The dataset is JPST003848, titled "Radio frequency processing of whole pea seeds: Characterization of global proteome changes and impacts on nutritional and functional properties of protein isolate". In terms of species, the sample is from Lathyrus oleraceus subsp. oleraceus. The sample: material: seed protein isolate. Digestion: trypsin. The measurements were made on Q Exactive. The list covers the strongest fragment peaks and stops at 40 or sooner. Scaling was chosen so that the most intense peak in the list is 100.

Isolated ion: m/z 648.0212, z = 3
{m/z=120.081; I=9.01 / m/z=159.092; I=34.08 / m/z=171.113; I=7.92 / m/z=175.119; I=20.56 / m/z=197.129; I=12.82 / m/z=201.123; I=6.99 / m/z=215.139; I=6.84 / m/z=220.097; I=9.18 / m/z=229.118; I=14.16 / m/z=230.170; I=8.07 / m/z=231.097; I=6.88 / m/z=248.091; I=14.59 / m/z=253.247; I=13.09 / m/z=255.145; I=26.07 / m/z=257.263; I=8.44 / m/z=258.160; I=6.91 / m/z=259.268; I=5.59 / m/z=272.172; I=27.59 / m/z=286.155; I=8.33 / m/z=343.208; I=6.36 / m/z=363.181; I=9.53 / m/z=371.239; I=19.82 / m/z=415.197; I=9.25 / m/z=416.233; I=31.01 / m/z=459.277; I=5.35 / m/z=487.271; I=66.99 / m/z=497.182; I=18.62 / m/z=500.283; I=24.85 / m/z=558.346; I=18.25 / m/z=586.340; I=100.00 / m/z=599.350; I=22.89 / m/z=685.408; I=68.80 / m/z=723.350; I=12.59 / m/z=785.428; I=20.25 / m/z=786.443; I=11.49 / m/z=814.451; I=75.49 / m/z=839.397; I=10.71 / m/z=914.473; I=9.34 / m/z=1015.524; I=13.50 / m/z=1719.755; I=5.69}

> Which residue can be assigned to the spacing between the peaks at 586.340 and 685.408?
Here the gap is 99.068, a match for valine (V) with its residue mass of 99.068.

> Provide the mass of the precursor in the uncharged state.
Subtract 1.00728 from the m/z and multiply the result by 3: 1941.042 Da.

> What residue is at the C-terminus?
Arginine [R].

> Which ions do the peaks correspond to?
175.119  y1 +R
272.172  y2 +P
371.239  y3 +V
500.283  y4 +E
599.350  y5 +V
785.428  y6 +W
914.473  y7 +E
1015.524  y8 +T
416.233  b2 +[TMT6plex]-AD
487.271  b3 +A
586.340  b4 +V
685.408  b5 +V
814.451  b6 +E
255.145  y2-NH3
459.277  a3
558.346  a4
171.113  internal AV
197.129  internal VP
201.123  internal VE-CO
215.139  internal IT
229.118  internal VE
231.097  internal TE
258.160  internal WV-CO
286.155  internal WV
415.197  internal EWV
159.092  imm(W)
230.170  cleaved tag

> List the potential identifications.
{"[TMT6plex]-ADAVVEITEWVEVPR": "very high"}